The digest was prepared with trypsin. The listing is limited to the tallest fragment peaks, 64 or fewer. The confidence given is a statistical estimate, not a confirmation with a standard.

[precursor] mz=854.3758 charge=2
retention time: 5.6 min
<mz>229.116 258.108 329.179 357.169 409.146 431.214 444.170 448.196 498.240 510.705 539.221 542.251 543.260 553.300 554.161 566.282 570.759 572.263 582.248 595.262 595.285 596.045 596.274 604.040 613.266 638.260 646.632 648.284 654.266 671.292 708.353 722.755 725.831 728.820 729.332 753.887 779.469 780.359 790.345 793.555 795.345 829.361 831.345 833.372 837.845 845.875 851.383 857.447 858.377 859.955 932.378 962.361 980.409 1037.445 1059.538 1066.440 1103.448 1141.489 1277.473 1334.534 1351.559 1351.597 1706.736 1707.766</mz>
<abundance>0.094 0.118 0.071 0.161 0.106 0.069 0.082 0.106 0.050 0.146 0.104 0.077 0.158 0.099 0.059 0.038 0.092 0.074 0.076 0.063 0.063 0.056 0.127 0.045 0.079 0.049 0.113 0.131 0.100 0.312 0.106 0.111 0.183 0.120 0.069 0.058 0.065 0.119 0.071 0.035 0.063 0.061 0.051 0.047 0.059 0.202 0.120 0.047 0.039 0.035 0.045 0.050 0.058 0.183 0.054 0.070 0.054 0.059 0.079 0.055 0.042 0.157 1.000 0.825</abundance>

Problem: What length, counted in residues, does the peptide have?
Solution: A total of 16 residues.

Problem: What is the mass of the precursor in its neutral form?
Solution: (m/z − 1.00728) × 2 = 1706.737 Da.

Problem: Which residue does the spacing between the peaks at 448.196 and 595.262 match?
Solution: Observed 147.066, residue mass 147.068, matched to phenylalanine (F).

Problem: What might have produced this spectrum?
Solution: (+57.02)-AEVGQEGEAGQFDGEK
Conf.: 0.85

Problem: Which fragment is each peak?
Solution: 258.108 b2 | 329.179 a3 | 357.169 b3 | 444.170 int QEGE | 448.196 y4 | 510.705 y10-NH3(2+) | 542.251 b5 | 595.262 y5 | 654.266 b6-NH3 | 671.292 b6 | 725.831 y14(2+) | 780.359 y7 | 790.345 y15(2+) | 833.372 y8-H2O | 845.875 p-NH3(2+) | 851.383 y8 | 980.409 y9 | 1037.445 y10 | 1334.534 y13-NH3 | 1351.559 y13

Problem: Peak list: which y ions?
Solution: y4, y5, y7, y8, y9, y10, y13, y14 and y15.

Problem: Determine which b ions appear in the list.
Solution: b2, b3, b5 and b6.

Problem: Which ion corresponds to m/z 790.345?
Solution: You are looking at y15(2+) at m/z 790.345, which corresponds to the last 15 residues (EVGQEGEAGQFDGEK), charge 2+.